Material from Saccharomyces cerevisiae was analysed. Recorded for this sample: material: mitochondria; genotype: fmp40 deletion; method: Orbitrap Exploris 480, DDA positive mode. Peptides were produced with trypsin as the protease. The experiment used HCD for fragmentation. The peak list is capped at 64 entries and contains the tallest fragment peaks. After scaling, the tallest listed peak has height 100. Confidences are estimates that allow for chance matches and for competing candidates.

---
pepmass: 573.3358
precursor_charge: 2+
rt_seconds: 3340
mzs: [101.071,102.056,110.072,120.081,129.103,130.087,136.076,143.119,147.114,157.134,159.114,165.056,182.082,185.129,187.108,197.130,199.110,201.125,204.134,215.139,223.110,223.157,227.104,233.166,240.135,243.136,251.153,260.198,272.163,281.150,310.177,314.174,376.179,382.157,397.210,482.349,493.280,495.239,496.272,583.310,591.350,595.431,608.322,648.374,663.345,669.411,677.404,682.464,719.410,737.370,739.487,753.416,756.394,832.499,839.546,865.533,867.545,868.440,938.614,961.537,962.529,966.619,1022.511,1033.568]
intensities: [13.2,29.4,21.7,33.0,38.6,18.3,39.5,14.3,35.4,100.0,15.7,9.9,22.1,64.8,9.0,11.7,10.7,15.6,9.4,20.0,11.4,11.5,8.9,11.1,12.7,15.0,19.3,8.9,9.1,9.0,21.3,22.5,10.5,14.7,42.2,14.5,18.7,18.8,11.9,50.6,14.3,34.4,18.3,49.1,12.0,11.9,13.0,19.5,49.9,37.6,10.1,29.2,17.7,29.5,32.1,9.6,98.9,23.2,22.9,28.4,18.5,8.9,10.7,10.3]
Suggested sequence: ALELAGPSFIK, 0.99
Mods: none; Mass error: +6.8 ppm; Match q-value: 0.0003; Taxon: Saccharomyces cerevisiae; Stretches of unproven order: A1-L2, P7-F9
Peak assignments:
immonium E: 102.056
immonium F: 120.081
y1-H2O+: 129.103
y1-NH3+: 130.087
y1+: 147.114
a2+: 157.134
b2+: 185.129
y2+: 260.198
b3+: 314.174
y5+: 591.350
y6+: 648.374
y7+: 719.410
y8+: 832.499
y9+: 961.537
Further peaks fit a co-eluting peptide: M[+15.9949]PHLIELDGLSVSYK (3+), giving y2+ 310.177, b3+ 382.157, y3+ 397.210, b4+ 495.239, y5+ 583.310, b5+ 608.322, b6+ 737.370, y7+ 753.416, y8+ 868.440